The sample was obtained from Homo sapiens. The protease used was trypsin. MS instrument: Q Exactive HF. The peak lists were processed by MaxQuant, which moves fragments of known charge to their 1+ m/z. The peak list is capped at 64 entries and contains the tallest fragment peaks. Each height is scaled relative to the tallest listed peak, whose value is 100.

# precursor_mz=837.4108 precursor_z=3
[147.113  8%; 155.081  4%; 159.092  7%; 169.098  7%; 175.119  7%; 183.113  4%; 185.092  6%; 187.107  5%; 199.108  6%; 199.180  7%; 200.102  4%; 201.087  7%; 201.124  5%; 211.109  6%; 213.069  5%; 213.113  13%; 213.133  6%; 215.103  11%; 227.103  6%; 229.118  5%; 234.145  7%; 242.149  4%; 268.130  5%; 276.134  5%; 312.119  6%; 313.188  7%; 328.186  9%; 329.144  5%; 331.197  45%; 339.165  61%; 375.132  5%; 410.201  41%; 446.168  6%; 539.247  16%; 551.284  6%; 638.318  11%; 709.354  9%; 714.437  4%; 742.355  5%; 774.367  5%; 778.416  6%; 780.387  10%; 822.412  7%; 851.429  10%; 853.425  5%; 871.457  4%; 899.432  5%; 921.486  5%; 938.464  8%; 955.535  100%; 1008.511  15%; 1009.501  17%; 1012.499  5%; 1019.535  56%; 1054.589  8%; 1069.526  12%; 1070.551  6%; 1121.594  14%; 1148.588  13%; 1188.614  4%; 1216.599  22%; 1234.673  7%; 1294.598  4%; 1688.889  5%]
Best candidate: VDLFEASHLGFPTSASAAASGYPSK (0.99)
Modifications: none
Elemental formula: C113H168N28O37
Monoisotopic mass: 2509.2125 Da
Error: -0.8 ppm
Share of listed intensity explained: 31%
Bonds covered: 16 of 24
Source protein: Transcription factor Gibbin (AHDC1, Q5TGY3)
Location: 1239-1263
Protein's organism: Homo sapiens
Measured neutral mass: 2509.211 Da
Fragment ions:
  147.113 y1
  187.107 a2
  215.103 b2
  234.145 y2
  313.188 y3-H2O
  328.186 b3
  331.197 y3
  551.284 y5
  638.318 y6
  709.354 y7
  742.355 b14-H2O++
  780.387 y8
  851.429 y9
  899.432 b8
  938.464 y10
  1009.501 y11
  1012.499 b9
  1069.526 b10
  1148.588 y23++
  1188.614 a11
  1216.599 b11